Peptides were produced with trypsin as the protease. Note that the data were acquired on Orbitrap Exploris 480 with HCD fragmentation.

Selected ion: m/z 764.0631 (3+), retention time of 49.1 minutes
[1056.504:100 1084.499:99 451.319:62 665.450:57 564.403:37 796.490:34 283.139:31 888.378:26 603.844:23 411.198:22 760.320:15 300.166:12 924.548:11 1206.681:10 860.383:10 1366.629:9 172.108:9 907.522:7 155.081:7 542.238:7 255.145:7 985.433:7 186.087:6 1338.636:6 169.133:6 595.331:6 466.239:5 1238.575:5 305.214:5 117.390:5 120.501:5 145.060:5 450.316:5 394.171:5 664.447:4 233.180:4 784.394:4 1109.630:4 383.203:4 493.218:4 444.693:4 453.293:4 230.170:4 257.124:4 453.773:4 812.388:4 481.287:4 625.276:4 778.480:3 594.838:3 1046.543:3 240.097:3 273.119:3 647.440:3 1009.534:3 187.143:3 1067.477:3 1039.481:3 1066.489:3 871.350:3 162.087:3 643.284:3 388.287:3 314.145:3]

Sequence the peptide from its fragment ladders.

The neutral mass is 2289.167 Da for the 3+ precursor at m/z 764.0631.

y ions read from the C-terminal end; the starting point is water plus a proton (19.018):
y1 451.319: +432.301 = K(+304.21)
y2 564.403: +113.084 = L/I
y3 665.450: +101.047 = T
y4 796.490: +131.040 = M
y5 924.548: +128.058 = Q
y7 1109.630: +185.082 = possibly A + N, or G + Q
y8 1206.681: +97.051 = P
Gap between the last y ion and the whole peptide (MH+): 1083.49 = an unresolved gap

b ions read from the N-terminal end; the starting point is a proton (1.007):
b2 145.060: +144.053 = possibly G + S
b3 273.119: +128.059 = Q
b? 760.320: +487.201 = an unresolved gap
b? 888.378: +128.058 = Q
b? 985.433: +97.055 = P
b? 1084.499: +99.066 = V
b? 1238.575: +154.076 = possibly G + P
b? 1366.629: +128.054 = Q

Joining the ladders at b 1238.575 and y 1109.630: 57.02 = G

From these steps alone: <144.053>Q<487.201>QPVPGQQMTLK[TMTpro]. Leu and Ile weigh the same, so both are written L.

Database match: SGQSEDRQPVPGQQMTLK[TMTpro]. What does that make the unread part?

- SG: calculated 144.053, observed 144.053
- SEDR: calculated 487.203, observed 487.201
Total: 2289.171 Da calculated, 2289.167 Da from the precursor.

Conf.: very strong
Marked peaks:
ion	m/z
b2+	145.060
PG internal	155.081
GQ internal	186.087
QQ internal	257.124
b3+	273.119
PGQ internal	283.139
tag ion	305.214
GQQ internal	314.145
PGQQ internal	411.198
b8++	444.693
y1+	451.319
y5-H2O++	453.773
RQPV internal	481.287
b9++	493.218
PGQQM internal	542.238
y2+	564.403
y8-H2O++	594.838
y8-NH3++	595.331
y8++	603.844
PGQQMT internal	643.284
y3-H2O+	647.440
y3+	665.450
b7+	760.320
y4-H2O+	778.480
y4+	796.490
a8+	860.383
b8-NH3+	871.350
b8+	888.378
y5-NH3+	907.522
y5+	924.548
b9+	985.433
y15++	1009.534
a10+	1056.504
b10-H2O+	1066.489
b10-NH3+	1067.477
b10+	1084.499
y7+	1109.630
y8+	1206.681
b12+	1238.575
a13+	1338.636
b13+	1366.629